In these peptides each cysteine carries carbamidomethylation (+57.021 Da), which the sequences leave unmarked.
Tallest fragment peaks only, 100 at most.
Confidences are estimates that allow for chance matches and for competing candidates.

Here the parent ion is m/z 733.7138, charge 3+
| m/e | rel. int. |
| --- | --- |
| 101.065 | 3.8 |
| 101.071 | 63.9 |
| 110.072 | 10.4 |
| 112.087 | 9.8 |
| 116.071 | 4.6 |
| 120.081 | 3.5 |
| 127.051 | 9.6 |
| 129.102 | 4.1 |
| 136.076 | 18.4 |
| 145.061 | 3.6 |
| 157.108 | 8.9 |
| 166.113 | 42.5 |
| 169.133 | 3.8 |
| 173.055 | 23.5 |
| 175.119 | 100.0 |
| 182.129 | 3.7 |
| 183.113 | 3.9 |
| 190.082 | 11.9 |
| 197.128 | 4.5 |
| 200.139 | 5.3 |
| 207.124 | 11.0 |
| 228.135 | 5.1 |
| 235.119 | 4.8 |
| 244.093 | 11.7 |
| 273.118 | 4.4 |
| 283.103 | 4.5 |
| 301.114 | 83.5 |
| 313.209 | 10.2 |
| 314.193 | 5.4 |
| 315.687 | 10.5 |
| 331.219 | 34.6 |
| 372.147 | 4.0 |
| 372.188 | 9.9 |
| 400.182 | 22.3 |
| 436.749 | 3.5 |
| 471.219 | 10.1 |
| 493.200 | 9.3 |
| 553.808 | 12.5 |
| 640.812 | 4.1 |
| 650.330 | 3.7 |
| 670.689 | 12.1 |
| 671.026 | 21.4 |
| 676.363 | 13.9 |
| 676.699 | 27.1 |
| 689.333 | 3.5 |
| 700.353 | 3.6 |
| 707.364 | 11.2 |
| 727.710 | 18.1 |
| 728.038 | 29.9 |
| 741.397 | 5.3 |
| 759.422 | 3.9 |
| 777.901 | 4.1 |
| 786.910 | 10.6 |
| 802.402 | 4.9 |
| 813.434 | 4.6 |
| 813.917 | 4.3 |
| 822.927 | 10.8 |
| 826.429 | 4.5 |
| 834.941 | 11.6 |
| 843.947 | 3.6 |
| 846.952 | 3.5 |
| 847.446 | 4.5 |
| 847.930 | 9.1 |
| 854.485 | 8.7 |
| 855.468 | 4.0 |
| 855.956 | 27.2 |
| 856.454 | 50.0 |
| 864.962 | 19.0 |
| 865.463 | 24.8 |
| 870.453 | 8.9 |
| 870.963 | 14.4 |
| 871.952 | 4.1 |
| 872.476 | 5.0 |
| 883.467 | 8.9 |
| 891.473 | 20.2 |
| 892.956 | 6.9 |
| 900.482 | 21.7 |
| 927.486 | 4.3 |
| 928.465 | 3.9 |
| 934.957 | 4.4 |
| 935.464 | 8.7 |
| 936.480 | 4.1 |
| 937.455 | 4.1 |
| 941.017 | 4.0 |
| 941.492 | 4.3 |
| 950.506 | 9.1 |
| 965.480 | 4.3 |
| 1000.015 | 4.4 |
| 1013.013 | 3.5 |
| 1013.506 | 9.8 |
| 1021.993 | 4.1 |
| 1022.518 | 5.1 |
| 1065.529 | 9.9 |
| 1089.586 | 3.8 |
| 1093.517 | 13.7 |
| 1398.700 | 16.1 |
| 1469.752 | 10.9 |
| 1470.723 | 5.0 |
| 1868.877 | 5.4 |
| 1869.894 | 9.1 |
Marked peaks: none
Peptide candidates: no reliable match
Measured neutral mass: 2198.120 Da

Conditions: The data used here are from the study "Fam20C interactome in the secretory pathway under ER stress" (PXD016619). Species of origin: Homo sapiens. Sample conditions: strain: HepG2; material: cells; genotype: FLAG-tagged Fam20C overexpression; extract: anti-FLAG immunoprecipitation, in-gel digest. Peptides were produced with trypsin as the protease. Fragmentation was carried out by HCD, with Q Exactive as the instrument.